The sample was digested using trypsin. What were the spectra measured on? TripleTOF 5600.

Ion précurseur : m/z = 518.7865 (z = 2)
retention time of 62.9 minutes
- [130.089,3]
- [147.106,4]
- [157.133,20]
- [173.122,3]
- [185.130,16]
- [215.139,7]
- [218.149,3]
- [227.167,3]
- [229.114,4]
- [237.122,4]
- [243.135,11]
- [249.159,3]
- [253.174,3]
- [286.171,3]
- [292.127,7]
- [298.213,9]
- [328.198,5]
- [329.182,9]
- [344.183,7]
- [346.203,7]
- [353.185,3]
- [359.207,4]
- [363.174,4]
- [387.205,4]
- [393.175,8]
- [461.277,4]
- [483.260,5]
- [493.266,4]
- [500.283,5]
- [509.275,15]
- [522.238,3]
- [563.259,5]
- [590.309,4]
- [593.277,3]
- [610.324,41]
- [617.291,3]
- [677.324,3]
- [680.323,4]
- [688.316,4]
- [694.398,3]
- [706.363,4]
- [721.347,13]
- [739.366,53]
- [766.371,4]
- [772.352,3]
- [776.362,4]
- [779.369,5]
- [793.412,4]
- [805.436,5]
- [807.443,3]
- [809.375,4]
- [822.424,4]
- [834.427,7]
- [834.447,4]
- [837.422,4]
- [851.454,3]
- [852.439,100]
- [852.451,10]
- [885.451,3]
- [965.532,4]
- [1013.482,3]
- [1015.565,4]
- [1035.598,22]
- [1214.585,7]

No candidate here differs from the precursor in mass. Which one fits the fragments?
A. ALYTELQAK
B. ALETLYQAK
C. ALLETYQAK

Choice C, ALLETYQAK.

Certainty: very strong
Identified fragments: y1-NH3 at 130.089 | a2 at 157.133 | b2 at 185.130 | y2 at 218.149 | b3 at 298.213 | y3-H2O at 328.198 | y3-NH3 at 329.182 | internal LET at 344.183 | y3 at 346.203 | internal TYQ at 393.175 | y4 at 509.275 | y5 at 610.324 | y6-H2O at 721.347 | y6 at 739.366 | y7-H2O at 834.427 | y7 at 852.451 | y8 at 965.532